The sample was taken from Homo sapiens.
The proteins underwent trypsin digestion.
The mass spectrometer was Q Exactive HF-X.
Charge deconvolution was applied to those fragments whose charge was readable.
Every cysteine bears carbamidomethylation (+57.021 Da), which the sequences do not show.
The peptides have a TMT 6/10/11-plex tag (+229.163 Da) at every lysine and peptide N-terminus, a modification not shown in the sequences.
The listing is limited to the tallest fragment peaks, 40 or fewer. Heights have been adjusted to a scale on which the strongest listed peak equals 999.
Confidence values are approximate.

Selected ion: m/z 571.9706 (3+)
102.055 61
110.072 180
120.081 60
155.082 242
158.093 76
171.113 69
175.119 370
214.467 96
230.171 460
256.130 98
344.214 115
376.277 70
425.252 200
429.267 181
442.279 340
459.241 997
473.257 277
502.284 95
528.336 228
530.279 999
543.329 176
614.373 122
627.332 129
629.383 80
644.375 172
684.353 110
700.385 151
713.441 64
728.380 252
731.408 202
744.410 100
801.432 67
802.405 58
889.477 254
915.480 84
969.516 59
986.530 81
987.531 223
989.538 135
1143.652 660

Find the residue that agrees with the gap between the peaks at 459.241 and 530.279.
The peaks are 71.038 apart, matching alanine (A) with residue mass 71.037.

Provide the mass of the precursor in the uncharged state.
The m/z less the proton mass (1.00728), all multiplied by 3, is 1712.890 Da.

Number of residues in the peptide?
The peptide has 15 residues.

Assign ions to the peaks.
y1 = 175.119, y4 = 442.279, y5 = 543.329, y6 = 644.375, y7 = 731.408, y9 = 889.477, y10 = 986.530, b1 = 344.214, b2 = 459.241, b3 = 530.279, b4 = 627.332, b5 = 728.380, y1-NH3 = 158.093, y4-NH3 = 425.252, a3 = 502.284, a5 = 700.385, internal-PG = 155.082, internal-GL = 171.113, internal-TPG = 256.130, whole tag = 230.171

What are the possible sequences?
{"NDAPTPGTSTTPGLR": "near certain, 99%"}

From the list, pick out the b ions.
b1, b2, b3, b4 and b5.